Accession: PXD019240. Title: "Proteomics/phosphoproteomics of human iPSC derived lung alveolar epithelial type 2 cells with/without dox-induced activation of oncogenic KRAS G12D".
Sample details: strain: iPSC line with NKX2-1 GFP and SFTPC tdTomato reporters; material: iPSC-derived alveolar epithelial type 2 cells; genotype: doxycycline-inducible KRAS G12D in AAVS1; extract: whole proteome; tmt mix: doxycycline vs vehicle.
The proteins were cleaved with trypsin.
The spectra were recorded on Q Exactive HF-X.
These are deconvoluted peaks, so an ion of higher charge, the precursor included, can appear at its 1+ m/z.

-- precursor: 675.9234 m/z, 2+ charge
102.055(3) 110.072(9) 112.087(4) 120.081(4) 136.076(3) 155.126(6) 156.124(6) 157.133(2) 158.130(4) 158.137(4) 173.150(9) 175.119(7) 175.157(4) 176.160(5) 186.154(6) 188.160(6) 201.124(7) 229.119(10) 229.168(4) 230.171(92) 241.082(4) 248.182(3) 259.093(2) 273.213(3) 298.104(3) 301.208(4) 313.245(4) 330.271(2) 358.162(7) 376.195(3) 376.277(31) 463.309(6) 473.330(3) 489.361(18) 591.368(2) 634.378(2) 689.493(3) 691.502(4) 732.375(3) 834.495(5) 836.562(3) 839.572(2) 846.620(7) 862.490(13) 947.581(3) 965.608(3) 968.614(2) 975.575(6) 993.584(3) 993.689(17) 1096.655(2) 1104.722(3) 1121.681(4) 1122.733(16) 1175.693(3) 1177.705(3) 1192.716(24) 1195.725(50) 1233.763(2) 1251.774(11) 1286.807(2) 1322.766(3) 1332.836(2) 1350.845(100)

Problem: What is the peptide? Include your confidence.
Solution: VEEFK(+229.16)LK(+229.16)
Confidence in the match: confident

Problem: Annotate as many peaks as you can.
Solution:
* 1350.845 = precursor
* 230.171 = cleaved tag
* 376.277 = y1
* 489.361 = y2
* 993.689 = y4
* 1122.733 = y5
* 862.490 = b5
* 1251.774 = y6
* 229.119 = b2
* 201.124 = a2
* 358.162 = b3
* 846.620 = y3
* 975.575 = b6
* 834.495 = a5
* 120.081 = imm F
* 947.581 = a6
* 102.055 = imm E
* 1104.722 = y5-H2O
* 1233.763 = y6-H2O
* 634.378 = internal-EFK(+229.16)

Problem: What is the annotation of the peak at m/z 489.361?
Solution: mz=489.361; ion=y2; description=the last 2 residues (LK), charge 1+

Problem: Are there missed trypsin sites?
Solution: Cleavage did not occur after K5; the total is 1.